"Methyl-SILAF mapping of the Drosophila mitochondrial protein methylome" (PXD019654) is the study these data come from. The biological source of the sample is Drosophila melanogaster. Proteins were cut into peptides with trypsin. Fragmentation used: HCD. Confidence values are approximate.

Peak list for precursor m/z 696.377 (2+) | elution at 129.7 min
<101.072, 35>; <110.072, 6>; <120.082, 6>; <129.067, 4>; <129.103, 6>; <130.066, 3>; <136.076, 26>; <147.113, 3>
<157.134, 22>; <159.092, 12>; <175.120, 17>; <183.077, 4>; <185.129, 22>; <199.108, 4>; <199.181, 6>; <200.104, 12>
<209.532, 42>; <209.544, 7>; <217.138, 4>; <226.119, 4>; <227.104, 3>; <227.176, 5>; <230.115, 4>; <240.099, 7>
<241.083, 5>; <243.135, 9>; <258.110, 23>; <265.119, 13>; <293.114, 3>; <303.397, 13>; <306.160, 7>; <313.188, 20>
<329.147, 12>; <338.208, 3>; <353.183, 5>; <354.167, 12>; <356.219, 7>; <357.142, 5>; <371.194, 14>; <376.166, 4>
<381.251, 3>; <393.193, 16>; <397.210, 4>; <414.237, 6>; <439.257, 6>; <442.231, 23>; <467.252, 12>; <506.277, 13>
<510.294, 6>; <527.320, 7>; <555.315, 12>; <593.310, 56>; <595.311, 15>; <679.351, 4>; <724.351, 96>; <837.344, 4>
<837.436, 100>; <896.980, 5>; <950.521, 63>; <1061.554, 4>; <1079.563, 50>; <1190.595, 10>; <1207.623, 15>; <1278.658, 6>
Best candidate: LAQELLMSLSMR - confident, 99%
PTMs: none
Calculated monoisotopic mass: 1390.7312 Da
Share of listed intensity explained: 78%
Protein match: Delta-1-pyrroline-5-carboxylate synthase (P5CS, Q9VNW6)
Protein positions: 113-124
Taxon: Drosophila melanogaster
Observed mass: 1390.739 Da
Order taken from the database: none
Interpreted peaks:
101.072	imm. Q
157.134	a2
175.120	y1
185.129	b2
199.181	LL-CO internal
200.104	AQ internal
227.176	LL internal
230.115	QE-CO internal
240.099	QE-H2O internal
243.135	EL internal
258.110	QE internal
306.160	y2
313.188	b3
329.147	AQE internal
338.208	ELL-H2O internal
353.183	QEL-H2O internal
354.167	y6-NH3 2+
356.219	ELL internal
371.194	QEL internal
376.166	y3-NH3
393.193	y3
414.237	a4
442.231	b4
467.252	y8-NH3 2+
506.277	y4
527.320	a5
555.315	b5
593.310	y5
595.311	y10-H2O 2+
724.351	y6
837.436	y7
950.521	y8
1061.554	y9-H2O
1079.563	y9
1190.595	y10-NH3
1207.623	y10
1278.658	y11